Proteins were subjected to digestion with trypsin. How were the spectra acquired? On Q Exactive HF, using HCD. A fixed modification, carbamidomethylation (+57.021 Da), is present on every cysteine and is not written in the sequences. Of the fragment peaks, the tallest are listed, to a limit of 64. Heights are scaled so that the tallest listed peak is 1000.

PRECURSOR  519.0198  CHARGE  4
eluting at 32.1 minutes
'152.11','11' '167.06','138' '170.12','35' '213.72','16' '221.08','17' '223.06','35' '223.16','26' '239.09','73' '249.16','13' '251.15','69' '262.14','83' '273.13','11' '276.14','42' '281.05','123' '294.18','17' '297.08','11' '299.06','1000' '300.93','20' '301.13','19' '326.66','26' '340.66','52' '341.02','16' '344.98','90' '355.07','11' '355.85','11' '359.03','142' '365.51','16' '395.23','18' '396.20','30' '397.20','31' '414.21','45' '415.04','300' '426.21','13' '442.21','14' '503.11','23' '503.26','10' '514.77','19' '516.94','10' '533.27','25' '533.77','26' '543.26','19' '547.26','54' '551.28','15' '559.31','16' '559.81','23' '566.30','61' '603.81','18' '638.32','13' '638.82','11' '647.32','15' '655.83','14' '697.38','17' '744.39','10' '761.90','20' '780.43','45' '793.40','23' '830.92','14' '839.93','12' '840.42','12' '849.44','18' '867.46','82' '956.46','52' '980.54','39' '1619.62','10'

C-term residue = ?
Lysine, written K.

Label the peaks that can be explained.
y2 294.18 | y3 395.23 | y5 566.30 | y6 780.43 | y7 867.46 | y8 980.54 | y9(2+) 559.31 | y11(2+) 697.38 | y12(2+) 761.90 | b2 251.15 | b3 414.21 | b4 551.28 | b4(2+) 276.14 | b5(2+) 340.66 | b6 793.40 | b6(2+) 397.20 | b7 956.46 | b8(2+) 547.26 | b9(2+) 603.81 | b10(2+) 647.32 | b11(3+) 503.26 | b13(2+) 839.93 | y7-18 849.44 | b3-18 396.20 | b4-18 533.27 | b10-18(2+) 638.32 | b13-18(2+) 830.92 | a2 223.16 | parent-17(4+) 514.77 | internal LYHE 543.26 | y9(2+) isotope 559.81

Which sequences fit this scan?
HLYHELYHLSK[hydroxyisobutyryl]GNTFK
Est. probability: 0.90